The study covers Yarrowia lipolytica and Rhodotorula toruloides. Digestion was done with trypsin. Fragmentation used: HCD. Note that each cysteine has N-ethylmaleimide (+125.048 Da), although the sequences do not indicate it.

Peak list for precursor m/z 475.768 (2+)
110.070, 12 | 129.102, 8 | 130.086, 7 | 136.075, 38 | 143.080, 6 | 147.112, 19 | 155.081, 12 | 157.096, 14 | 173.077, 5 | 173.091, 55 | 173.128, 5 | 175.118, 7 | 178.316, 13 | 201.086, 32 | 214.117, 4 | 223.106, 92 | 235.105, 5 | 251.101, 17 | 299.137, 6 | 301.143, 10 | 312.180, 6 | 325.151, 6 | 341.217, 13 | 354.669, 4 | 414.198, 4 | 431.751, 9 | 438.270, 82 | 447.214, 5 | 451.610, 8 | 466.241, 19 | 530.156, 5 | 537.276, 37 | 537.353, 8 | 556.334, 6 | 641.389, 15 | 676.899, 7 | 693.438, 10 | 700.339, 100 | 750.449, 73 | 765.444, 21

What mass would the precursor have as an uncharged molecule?
Computed: 949.521 Da. Method: (m/z − 1.00728) × 2.

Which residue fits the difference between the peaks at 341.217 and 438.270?
Between the peaks lies a gap of 97.053, matching proline (P), for which the residue mass is 97.053.

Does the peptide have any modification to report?
No.

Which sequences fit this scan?
AEGGVVPPPK
Estimated probability: 99%

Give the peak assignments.
129.102 y1-H2O, 130.086 y1-NH3, 147.112 y1, 173.091 a2, 201.086 b2, 214.117 int(GGV), 341.217 y3, 414.198 b5, 438.270 y4, 693.438 y7, 750.449 y8